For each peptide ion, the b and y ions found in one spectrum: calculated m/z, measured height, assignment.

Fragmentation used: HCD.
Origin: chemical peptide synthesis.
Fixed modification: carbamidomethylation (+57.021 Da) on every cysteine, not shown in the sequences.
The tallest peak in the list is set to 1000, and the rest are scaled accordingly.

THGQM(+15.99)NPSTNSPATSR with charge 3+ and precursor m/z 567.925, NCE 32
175.119; 80 y1 | 239.114; 240 b2 | 262.151; 40 y2 | 266.148; 280 y5(2+) | 296.135; 40 b3 | 309.664; 30 y6(2+) | 343.140; 170 b6(2+) | 363.199; 80 y3 | 391.666; 60 b7(2+) | 424.194; 110 b4
434.236; 130 y4 | 435.182; 50 b8(2+) | 509.252; 130 y10(2+) | 531.289; 1000 y5 | 571.229; 180 b5 | 586.243; 70 b11(2+) | 618.321; 330 y6 | 685.272; 830 b6 | 732.363; 520 y7 | 782.325; 20 b7
833.411; 490 y8 | 869.357; 40 b8 | 920.443; 100 y9 | 1017.496; 90 y10 | 1084.448; 20 b10 | 1171.480; 30 b11

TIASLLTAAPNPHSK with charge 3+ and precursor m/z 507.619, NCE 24
147.113; 20 y1 | 215.139; 570 b2 | 234.145; 60 y2 | 286.176; 70 b3 | 340.180; 220 y6(2+) | 373.208; 30 b4 | 375.698; 60 y7(2+) | 411.217; 30 y8(2+) | 461.741; 80 y9(2+) | 468.257; 90 y4
486.292; 90 b5 | 518.283; 130 y10(2+) | 574.825; 60 y11(2+) | 582.299; 20 y5 | 599.376; 20 b6 | 618.341; 120 y12(2+) | 653.859; 1000 y13(2+) | 679.352; 680 y6 | 700.424; 20 b7 | 710.401; 30 y14(2+)
750.389; 240 y7 | 771.461; 10 b8 | 821.426; 200 y8 | 922.474; 230 y9 | 1035.558; 40 y10

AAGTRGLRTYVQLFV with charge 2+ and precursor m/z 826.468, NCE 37
118.086; 60 y1 | 143.081; 220 b2 | 200.103; 100 b3 | 265.155; 830 y2 | 301.151; 70 b4 | 378.239; 50 y3 | 392.233; 180 b8(2+) | 442.757; 110 b9(2+) | 457.252; 270 b5 | 514.273; 50 b6
524.288; 150 b10(2+) | 573.823; 230 b11(2+) | 627.357; 120 b7 | 637.852; 1000 b12(2+) | 676.396; 60 y11(2+) | 694.394; 400 b13(2+) | 726.920; 40 y12(2+) | 755.430; 170 y13(2+) | 767.928; 340 b14(2+) | 768.429; 290 y6
783.458; 50 b8 | 790.949; 50 y14(2+) | 1146.638; 60 b11 | 1195.683; 270 y10

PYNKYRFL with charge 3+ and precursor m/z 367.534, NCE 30
132.102; 300 y1 | 261.123; 190 b2 | 363.719; 140 y5(2+) | 375.166; 170 b3 | 420.740; 280 y6(2+) | 435.271; 420 y3 | 485.251; 150 b7(2+) | 502.272; 270 y7(2+) | 598.335; 1000 y4 | 726.430; 410 y5
840.473; 350 y6

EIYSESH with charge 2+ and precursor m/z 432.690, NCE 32
156.077; 940 y1 | 243.109; 790 y2 | 243.134; 70 b2 | 311.627; 90 y5(2+) | 372.151; 230 y3 | 459.183; 1000 y4 | 622.247; 640 y5 | 735.331; 20 y6

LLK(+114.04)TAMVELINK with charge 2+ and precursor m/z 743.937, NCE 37
147.113; 320 y1 | 227.175; 250 b2 | 261.156; 1000 y2 | 374.240; 370 y3 | 469.313; 630 b3 | 487.324; 430 y4 | 616.366; 320 y5 | 687.395; 50 y11(2+) | 715.435; 250 y6 | 772.439; 80 b6
846.475; 280 y7 | 871.507; 80 b7 | 917.512; 460 y8 | 1000.550; 230 b8 | 1018.560; 610 y9 | 1260.698; 150 y10